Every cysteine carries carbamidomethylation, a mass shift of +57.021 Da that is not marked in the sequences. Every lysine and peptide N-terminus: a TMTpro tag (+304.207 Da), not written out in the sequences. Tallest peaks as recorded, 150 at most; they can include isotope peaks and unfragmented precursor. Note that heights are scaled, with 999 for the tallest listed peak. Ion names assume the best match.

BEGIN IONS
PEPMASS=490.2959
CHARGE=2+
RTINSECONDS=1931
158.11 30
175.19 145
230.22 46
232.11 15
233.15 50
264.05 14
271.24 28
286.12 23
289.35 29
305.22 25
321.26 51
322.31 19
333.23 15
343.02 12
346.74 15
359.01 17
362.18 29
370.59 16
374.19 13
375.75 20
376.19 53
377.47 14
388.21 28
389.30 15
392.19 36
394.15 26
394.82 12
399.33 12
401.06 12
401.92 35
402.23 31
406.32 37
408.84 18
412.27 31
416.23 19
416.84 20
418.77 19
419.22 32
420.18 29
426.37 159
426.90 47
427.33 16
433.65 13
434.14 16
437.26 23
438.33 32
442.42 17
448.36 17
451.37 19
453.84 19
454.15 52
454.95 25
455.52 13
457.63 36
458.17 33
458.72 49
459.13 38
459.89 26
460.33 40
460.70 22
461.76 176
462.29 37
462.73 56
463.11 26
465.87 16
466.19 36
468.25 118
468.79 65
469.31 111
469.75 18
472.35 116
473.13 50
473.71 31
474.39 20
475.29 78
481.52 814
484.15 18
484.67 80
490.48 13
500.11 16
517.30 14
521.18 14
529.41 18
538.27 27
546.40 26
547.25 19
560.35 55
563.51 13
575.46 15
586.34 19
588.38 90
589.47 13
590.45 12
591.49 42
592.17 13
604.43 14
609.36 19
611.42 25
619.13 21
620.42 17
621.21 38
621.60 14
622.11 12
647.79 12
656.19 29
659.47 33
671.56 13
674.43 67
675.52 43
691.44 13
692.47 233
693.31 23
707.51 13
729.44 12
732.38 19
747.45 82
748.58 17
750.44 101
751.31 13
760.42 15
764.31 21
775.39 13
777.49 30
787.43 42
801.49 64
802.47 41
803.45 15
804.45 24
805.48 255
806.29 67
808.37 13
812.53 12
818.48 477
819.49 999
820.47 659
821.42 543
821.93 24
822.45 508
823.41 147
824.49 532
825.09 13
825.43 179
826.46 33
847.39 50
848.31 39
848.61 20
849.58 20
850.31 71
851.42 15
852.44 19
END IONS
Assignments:
m/z 175.19: y1
m/z 376.19: y4
m/z 475.29: y5
m/z 588.38: y6
m/z 392.19: b1
m/z 805.48: b6
m/z 787.43: b6-H2O
m/z 481.52: prec-H2O++
m/z 589.47: y6 isotope
m/z 806.29: b6 isotope
Plausible peptides:
  SLVSGGR (confidence 0.90)
Chemical formula: C35[13C]7H75N11[15N]2O13
Calculated monoisotopic mass: 978.5783 Da
Intensity explained: 16%
Protein's organism: Homo sapiens
Measured neutral mass: 978.577 Da

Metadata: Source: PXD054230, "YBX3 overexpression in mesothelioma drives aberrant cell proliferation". The sample was obtained from Homo sapiens. Recorded for this sample: material: cultured cells; extract: OOPS interface (RNA-bound proteins); mixed conditions: mesothelioma patient-derived cell lines 7T, 8T, 13T and healthy primary control cells. Protein cleavage by trypsin. The measurements used Orbitrap Fusion Lumos as the mass spectrometer and CID for fragmentation. Fragment m/z values are accurate only to about 0.5.